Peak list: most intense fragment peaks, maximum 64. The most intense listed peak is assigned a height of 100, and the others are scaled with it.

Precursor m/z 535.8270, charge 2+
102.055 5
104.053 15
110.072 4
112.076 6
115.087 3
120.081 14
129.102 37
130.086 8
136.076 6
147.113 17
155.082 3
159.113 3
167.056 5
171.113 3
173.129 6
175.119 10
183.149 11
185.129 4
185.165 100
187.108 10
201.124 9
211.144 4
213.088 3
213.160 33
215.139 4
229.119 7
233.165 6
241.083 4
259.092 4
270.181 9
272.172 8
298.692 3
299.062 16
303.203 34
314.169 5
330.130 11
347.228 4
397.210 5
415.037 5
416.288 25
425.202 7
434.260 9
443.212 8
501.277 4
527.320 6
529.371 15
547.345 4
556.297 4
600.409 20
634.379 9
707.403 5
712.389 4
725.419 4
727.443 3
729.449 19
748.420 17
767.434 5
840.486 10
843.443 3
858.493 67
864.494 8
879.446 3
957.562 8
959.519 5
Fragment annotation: [(147.113, "y1"), (303.203, "y2"), (416.288, "y3"), (529.371, "y4"), (600.409, "y5"), (729.449, "y6"), (858.493, "y7"), (957.562, "y8"), (213.160, "b2"), (129.102, "y1-H2O"), (130.086, "y1-NH3"), (840.486, "y7-H2O"), (185.165, "a2"), (185.129, "int AL"), (201.124, "int VE-CO"), (229.119, "int VE"), (241.083, "int EE-H2O"), (259.092, "int EE"), (270.181, "int LK[Formyl]"), (314.169, "int EAL"), (330.130, "int EEA"), (443.212, "int EEAL"), (102.055, "Imm-E")]
Candidates, best first:
1. LVEEALLK[Formyl]K (fairly high, 90%)
Modified residues: formylation on K8 | Elemental formula: C49H87N11O15 | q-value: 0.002 | Source protein: Variant surface glycoprotein MITAT 1.2 (P26332) | Neutral mass: 1069.639 Da | Order not shown by the fragments: none

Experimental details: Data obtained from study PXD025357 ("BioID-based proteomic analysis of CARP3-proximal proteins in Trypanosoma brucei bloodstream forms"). The sample was obtained from Trypanosoma brucei. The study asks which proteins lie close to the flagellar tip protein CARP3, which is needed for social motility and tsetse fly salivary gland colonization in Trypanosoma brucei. Recorded for this sample: material: cells; time: bloodstream form. Protein cleavage by trypsin. The instrument in this experiment was Q Exactive. Fragment peaks have been charge-reduced to 1+ wherever their charge could be determined.